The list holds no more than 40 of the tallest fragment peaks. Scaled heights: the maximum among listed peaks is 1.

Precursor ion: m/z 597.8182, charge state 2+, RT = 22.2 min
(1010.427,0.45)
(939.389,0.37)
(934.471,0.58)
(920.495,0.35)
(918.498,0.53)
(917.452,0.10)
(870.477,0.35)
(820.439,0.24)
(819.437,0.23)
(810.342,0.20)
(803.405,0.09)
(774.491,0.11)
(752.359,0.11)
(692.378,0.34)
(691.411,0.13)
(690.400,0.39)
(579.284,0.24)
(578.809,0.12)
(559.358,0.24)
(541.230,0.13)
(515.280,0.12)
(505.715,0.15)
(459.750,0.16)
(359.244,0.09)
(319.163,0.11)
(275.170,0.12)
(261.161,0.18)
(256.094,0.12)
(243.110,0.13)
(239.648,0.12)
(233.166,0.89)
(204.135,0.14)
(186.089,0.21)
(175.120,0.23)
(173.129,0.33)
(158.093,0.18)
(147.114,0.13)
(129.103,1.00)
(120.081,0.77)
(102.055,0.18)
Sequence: FINQIM[Oxidation]LDGK
Probability: 99%
PTMs: oxidation on M6
Molecular formula: C53H87N13O16S
Theoretical neutral mass: 1193.6114 Da
Share of listed intensity explained: 44%
Cleavages seen: 5 of 9
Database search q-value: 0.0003
From protein: Small ribosomal subunit protein uS7 (rpsG, A0A8S0XVA0)
Protein positions: 26-35
Species: Acididesulfobacillus acetoxydans
Order not fixed by the main ion series: F1-I2, N3-I5, M6-L7
Interpreted peaks: {"129.103": "y1-H2O", "233.166": "a2", "120.081": "F immonium", "934.471": "y8", "870.477": "y8-CH4SO", "579.284": "y5", "261.161": "b2", "204.135": "y2", "147.114": "y1", "515.280": "y9-H2O²⁺", "319.163": "y3", "917.452": "y8-NH3", "803.405": "y7-NH3"}

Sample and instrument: The sample material stems from Acididesulfobacillus acetoxydans. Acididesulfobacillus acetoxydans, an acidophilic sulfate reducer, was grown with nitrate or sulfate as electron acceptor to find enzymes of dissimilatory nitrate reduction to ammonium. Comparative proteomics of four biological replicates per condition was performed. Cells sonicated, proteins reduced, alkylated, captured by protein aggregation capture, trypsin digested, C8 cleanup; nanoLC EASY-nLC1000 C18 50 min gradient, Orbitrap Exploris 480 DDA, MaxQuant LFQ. Sample details: strain: DSM 29876; material: cells; medium: anoxic basal medium with glycerol and yeast extract; time: mid-exponential phase; treatment: nitrate as electron acceptor (20 mM nitrate). Digestion was done with trypsin. Acquisition details: instrument Orbitrap Exploris 480, fragmentation HCD.